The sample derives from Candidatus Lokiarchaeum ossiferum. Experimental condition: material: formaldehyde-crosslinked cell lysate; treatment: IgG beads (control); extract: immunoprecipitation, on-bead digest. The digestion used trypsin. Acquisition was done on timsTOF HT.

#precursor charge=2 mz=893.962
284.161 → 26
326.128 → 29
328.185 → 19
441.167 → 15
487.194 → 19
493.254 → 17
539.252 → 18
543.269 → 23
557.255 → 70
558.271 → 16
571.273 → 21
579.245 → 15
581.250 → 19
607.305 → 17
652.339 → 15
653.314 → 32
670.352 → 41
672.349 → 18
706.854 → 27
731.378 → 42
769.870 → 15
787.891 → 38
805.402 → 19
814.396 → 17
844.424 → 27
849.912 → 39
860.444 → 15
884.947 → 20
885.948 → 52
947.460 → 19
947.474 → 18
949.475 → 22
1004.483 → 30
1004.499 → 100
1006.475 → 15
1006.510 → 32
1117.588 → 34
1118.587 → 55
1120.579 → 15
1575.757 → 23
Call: VIDNDLLGSC[Carbamidomethyl]GLHFVK (prob. 99%)
Modified residues: carbamidomethylation on C10
Formula: C79H127N21O24S
Monoisotopic mass: 1785.9084 Da
Explained intensity: 40%
Bond coverage: 8 of 15
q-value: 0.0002
Protein match: 1-deoxy-D-xylulose-5-phosphate synthase (NEF87_004248, A0ABY6HWR4)
Residues: 345-360
Organism: Candidatus Lokiarchaeum
Precursor neutral mass: 1785.909 Da
Order taken from the database: N4-D5, C10-K16
Identified fragments: b3 = 328.19 | b5-H2O = 539.25 | b5 = 557.26 | b6-H2O = 652.34 | b6-NH3 = 653.31 | b6 = 670.35 | y14^2 = 787.89 | y15^2 = 844.42 | y7 = 860.44 | precursor-H2O^2 = 884.95 | y8 = 947.47 | y9 = 1004.50 | y10 = 1117.59